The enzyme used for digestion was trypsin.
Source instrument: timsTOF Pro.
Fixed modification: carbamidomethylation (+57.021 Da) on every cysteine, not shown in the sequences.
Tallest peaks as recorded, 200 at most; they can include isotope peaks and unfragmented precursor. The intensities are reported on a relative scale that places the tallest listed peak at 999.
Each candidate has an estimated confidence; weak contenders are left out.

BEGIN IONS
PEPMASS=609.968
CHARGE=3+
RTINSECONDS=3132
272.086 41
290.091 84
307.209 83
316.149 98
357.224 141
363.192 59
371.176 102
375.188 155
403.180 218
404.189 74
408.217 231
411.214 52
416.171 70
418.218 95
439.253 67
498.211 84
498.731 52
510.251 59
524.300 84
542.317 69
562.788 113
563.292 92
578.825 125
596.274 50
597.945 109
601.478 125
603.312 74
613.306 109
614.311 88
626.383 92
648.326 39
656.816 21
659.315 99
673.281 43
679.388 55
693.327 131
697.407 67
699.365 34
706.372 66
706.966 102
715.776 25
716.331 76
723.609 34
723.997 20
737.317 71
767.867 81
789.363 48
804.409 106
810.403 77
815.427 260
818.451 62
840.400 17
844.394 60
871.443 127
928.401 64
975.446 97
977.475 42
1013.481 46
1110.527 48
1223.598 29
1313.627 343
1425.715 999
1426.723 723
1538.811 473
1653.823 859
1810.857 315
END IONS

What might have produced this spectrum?
SSDIISLHCPLNDQTK
Confidence: firm, 99%
Lower-ranked matches: n/a

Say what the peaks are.
815.427 -> y7; 408.217 -> y7(2+); 975.446 -> y8 +C; 613.306 -> y10(2+) +LH; 656.816 -> y11(2+) +S; 1425.715 -> y12 +I; 1538.811 -> y13 +I; 1653.823 -> y14 +D; 403.180 -> b4; 1013.481 -> b9; 1110.527 -> b10 +P; 1223.598 -> b11 +L; 272.086 -> b3-H2O; 418.218 -> b8-H2O(2+); 603.312 -> b11-H2O(2+); 375.188 -> a4; 316.149 -> int. SDI; 371.176 -> int. CPL; 498.211 -> int. SLHC; 1426.723 -> y12+i

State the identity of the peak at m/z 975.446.
m/z: 975.446 | Ion: y8 | Description: the last 8 residues (CPLNDQTK), charge 1+

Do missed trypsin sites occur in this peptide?
There are none.

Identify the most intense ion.
m/z 1425.715 is assigned as y12, that is, the last 12 residues (ISLHCPLNDQTK), charge 1+.

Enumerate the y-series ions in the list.
y7, y8, y10, y11, y12, y13 and y14.